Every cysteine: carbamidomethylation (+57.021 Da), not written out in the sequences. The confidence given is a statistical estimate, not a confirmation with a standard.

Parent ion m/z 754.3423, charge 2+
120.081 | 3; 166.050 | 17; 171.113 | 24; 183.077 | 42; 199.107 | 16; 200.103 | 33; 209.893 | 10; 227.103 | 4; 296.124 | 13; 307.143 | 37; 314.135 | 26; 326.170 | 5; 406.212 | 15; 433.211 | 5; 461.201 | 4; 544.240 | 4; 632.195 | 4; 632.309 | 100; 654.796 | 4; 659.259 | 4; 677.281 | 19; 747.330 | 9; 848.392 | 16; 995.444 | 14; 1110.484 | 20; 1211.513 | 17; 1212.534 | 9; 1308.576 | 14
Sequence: AQPTDFTDPEVCK
Chance of being right: 99%
Modified residues: only the fixed ones; Calculated monoisotopic mass: 1506.6661 Da; Cleavages seen: 9 of 12; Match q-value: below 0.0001; Protein match: Putative U1 snRNP-associated protein Usp106 (BN1205_071760, B9PLM3); Measured neutral mass: 1506.670 Da
What each peak is: {"immonium F": 120.081, "internal PT-CO": 171.113, "b2-NH3+": 183.077, "internal PT": 199.107, "b2+": 200.103, "internal PE": 227.103, "internal PTD-H2O": 296.124, "y2+": 307.143, "internal PTD": 314.135, "internal PEV": 326.170, "y3+": 406.212, "internal PTDF": 461.201, "y5+": 632.309, "y11++": 654.796, "internal PTDFTD": 677.281, "y6+": 747.330, "y7+": 848.392, "y8+": 995.444, "y9+": 1110.484, "y10+": 1211.513, "y11+": 1308.576}

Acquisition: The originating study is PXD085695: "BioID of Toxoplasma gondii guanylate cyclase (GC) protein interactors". The sample comes from Toxoplasma gondii RH. Conditions of this sample: strain: RH; material: tachyzoites (purified from human foreskin fibroblasts); treatment: biotin 160 µM; time: 18 h; medium: D10 medium on human foreskin fibroblasts; extract: streptavidin pull-down of biotinylated proteins, on-bead trypsin digest. Enzymatic digestion was performed using trypsin. Spectrometer: Q Exactive.